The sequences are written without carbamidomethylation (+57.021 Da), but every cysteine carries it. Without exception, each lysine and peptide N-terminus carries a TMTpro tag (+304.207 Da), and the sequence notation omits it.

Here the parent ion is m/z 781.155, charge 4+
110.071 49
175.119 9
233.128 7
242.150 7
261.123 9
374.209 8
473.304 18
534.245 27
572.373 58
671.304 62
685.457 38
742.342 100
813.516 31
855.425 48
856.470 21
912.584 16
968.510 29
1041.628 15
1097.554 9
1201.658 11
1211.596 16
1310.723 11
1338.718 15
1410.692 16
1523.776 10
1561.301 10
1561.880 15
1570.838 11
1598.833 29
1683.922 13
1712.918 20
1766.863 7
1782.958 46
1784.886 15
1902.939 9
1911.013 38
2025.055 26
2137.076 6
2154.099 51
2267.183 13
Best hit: PAVLQVECHPYLAQNELIAHCQAR (very high, 99%)
Formula: C130[13C]7H218N38[15N]2O39S2 | Monoisotopic mass: 3120.5922 Da | Matched intensity: 93% | Bond coverage: 19 of 23 | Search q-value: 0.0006 | From protein: Aldo-keto reductase family 1 member A1 (Akr1a1, P51635) | Protein's organism: Rattus norvegicus | Observed mass: 3120.591 Da | Order not fixed by the main ion series: P1-A2, P10-Y11, C21-A23
Peak assignments: 110.071 = immonium H, 175.119 = y1, 233.128 = internal-PY-CO, 242.150 = internal-LQ, 261.123 = internal-PY, 374.209 = internal-PYL, 473.304 = b2, 534.245 = y4, 572.373 = b3, 671.304 = y5, 685.457 = b4, 742.342 = y6, 813.516 = b5, 855.425 = y7, 856.470 = b12++, 912.584 = b6, 968.510 = y8, 1041.628 = b7, 1097.554 = y9, 1201.658 = b8, 1211.596 = y10, 1310.723 = a9, 1338.718 = b9, 1410.692 = y12, 1523.776 = y13, 1561.301 = p++, 1570.838 = a11, 1598.833 = b11, 1766.863 = y15-NH3, 1782.958 = b13, 1902.939 = y16-H2O, 1911.013 = b14, 2025.055 = b15, 2137.076 = b16-NH3, 2154.099 = b16, 2267.183 = b17

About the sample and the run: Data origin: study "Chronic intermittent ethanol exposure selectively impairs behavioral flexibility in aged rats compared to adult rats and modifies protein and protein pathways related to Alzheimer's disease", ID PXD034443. Sample species: Rattus norvegicus. Proteolysis: trypsin. MS instrument: Q Exactive HF.